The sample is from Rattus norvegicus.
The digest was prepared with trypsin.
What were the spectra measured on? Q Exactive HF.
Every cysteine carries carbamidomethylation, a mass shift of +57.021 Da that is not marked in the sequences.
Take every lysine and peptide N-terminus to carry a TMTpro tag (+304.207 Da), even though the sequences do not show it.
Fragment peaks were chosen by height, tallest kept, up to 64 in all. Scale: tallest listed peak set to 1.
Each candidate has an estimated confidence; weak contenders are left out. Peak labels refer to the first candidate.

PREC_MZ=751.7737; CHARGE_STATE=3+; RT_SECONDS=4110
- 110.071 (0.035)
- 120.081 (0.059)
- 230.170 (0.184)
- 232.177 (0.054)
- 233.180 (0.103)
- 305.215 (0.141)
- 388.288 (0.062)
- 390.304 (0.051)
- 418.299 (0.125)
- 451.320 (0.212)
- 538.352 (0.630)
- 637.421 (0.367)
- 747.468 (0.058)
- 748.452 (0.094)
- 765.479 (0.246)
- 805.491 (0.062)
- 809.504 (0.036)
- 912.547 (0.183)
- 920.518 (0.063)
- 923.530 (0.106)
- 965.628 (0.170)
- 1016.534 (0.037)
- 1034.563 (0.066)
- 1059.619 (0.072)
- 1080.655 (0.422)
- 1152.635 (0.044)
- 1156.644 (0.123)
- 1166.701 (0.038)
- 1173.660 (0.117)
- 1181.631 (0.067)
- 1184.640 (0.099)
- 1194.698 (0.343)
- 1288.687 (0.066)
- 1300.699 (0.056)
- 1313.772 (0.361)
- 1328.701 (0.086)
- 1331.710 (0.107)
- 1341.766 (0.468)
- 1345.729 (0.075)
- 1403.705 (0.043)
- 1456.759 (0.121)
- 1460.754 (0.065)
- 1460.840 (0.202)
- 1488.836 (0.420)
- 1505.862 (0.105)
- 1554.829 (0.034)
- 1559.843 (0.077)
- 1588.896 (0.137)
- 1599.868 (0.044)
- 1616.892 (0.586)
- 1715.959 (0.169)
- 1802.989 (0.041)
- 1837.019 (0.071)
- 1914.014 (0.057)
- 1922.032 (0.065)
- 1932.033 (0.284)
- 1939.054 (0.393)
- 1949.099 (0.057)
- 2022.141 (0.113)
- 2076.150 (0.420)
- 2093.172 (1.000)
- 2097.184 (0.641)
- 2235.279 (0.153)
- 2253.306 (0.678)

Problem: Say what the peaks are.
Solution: y1 451.32 | y2 538.35 | y3 637.42 | y4 765.48 | y5 912.55 | y6 1059.62 | y7 1173.66 | y8 1288.69 | y9 1403.71 | b1 418.30 | b3 965.63 | b4 1080.66 | b5 1194.70 | b6 1341.77 | b7 1488.84 | b8 1616.89 | b9 1715.96 | b10 1802.99 | y4-H2O 747.47 | y4-NH3 748.45 | b8-NH3 1599.87 | a1 390.30 | a5 1166.70 | a6 1313.77 | a7 1460.84 | a8 1588.90 | precursor 2253.31 | immonium F 120.08 | whole tag 305.22

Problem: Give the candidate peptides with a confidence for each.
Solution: {"LKDDNFFQVSK": 0.99}

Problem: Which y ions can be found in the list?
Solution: y1, y2, y3, y4, y5, y6, y7, y8 and y9.

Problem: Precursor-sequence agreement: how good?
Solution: m/z calculated: 751.7735. Resulting error: +0.3 ppm.

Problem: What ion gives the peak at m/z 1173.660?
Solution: At m/z 1173.660: y7, corresponding to the last 7 residues (NFFQVSK), charge 1+.

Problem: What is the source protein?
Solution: Riboflavin kinase (Rfk, F7FDV5), residues 213 to 223.